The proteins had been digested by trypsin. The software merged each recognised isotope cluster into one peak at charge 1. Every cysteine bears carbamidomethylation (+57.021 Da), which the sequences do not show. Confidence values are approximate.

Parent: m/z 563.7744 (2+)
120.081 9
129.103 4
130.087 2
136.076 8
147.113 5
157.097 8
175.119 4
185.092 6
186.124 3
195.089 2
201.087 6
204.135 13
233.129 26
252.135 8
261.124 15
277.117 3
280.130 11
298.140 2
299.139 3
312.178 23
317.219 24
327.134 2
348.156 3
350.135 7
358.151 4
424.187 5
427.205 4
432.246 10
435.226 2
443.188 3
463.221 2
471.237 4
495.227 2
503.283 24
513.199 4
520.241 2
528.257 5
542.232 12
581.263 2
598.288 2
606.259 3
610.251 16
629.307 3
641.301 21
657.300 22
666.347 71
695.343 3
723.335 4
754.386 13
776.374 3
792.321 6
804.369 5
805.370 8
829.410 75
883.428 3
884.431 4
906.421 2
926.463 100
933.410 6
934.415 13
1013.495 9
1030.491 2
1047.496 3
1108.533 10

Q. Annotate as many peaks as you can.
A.
- 926.463: y8
- 829.410: y7
- 666.347: y6
- 233.129: internal PY-CO
- 317.219: y3
- 503.283: y5
- 610.251: internal PYYAD
- 261.124: internal PY
- 204.135: y2
- 280.130: b3-H2O
- 432.246: y4
- 1013.495: y9
- 157.097: internal SP-CO
- 136.076: Imm-Y
- 350.135: internal YAD
- 201.087: b2
- 185.092: internal SP
- 792.321: b7-H2O
- 424.187: internal PYY
- 147.113: y1
- 129.103: y1-H2O
- 513.199: internal YYAD
- 723.335: internal PYYADL
- 299.139: internal YY-CO
- 348.156: internal SPY
- 186.124: y2-H2O
- 606.259: b5-H2O
- 463.221: internal YADL
- 495.227: internal PYYA
- 130.087: y1-NH3
- 327.134: internal YY
- 298.140: b3

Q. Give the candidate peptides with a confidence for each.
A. [Acetyl]-ASPYYADLGK
Posterior probability: 99%
Other candidates: none

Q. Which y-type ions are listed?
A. y1, y2, y3, y4, y5, y6, y7, y8 and y9.

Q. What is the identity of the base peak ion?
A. Ion: y8. m/z: 926.463. Corresponds to the last 8 residues (PYYADLGK), charge 1+.

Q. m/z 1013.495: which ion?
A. Assignment for m/z 1013.495: y9, i.e. the last 9 residues (SPYYADLGK), charge 1+.

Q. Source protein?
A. Voltage-dependent anion-selective channel-like isoform X1 (LOC113507651, A0A7E5WZN8, Trichoplusia ni), residues 89 to 98.